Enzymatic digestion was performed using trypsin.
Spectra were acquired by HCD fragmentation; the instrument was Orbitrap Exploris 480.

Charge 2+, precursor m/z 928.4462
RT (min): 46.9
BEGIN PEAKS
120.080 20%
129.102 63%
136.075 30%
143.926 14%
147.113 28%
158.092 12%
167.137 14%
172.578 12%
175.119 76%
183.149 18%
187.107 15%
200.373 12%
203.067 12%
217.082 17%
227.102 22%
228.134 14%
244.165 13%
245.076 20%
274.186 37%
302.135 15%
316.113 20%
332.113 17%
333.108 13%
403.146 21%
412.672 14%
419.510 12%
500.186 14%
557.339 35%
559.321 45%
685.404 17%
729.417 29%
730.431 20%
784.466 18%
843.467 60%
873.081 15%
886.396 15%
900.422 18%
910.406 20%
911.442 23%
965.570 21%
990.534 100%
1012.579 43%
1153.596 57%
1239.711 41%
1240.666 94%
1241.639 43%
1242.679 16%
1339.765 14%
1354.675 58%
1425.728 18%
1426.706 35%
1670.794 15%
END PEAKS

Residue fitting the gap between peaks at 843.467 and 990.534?
That is a gap of 147.067, so it matches phenylalanine (F) (residue mass 147.068).

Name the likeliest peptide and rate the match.
VSDEANSYFNGLGVEVR
Certainty: confident, 99%

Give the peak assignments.
120.080 imm. F; 136.075 imm. Y; 158.092 y1-NH3; 175.119 y1; 187.107 b2; 228.134 internal GLG; 274.186 y2; 302.135 b3; 316.113 internal DEA; 403.146 internal SDEA; 559.321 y5; 729.417 y7; 843.467 y8; 990.534 y9; 1153.596 y10; 1354.675 y12

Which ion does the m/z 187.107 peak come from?
The ion b2 gives the peak at m/z 187.107; it corresponds to the first 2 residues (VS), charge 1+.

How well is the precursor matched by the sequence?
Against the calculated m/z of 928.4447, the error is +1.6 ppm.

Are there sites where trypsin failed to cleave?
Missed sites: 0.

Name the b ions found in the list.
b2 and b3.